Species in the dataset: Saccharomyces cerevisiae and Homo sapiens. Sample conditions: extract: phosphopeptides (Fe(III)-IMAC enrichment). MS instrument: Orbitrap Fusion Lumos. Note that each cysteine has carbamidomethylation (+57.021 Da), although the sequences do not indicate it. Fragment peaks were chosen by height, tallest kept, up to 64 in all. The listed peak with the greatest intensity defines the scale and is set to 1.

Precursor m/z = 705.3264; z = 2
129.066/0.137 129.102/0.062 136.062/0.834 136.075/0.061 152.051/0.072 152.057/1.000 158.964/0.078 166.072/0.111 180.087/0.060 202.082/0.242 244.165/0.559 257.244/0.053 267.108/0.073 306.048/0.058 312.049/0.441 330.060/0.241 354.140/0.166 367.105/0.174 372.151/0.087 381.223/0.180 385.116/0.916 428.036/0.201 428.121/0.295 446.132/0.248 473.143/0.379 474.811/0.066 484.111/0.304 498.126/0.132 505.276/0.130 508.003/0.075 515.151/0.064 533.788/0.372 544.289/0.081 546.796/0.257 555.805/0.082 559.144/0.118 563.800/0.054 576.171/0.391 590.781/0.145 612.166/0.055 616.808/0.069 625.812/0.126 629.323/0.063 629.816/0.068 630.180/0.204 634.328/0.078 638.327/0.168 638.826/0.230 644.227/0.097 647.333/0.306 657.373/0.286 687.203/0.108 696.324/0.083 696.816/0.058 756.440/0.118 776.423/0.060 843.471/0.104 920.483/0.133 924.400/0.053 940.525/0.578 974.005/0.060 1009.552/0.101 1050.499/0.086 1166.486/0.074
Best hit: SNTS(+79.97)PSVLYHPK
Confidence: 98%
Close rivals: n/a
Modified residues: phosphorylation on S4; Precursor mass error: -0.4 ppm; Intensity explained: 23%; Bonds covered: 8 of 11; Neutral mass: 1408.638 Da
Explained peaks:
mz,ion
244.165,y2
381.223,y3
544.289,y4
657.373,y5
756.440,y6
843.471,y7
940.525,y8
202.082,b2
1166.486,b10
129.102,y1-H2O
1009.552,y9-H3PO4
505.276,y9-H3PO4^2
555.805,y10-H3PO4^2
372.151,b4-H3PO4
696.324,prec-H2O^2
696.816,prec-NH3^2
136.075,Y immonium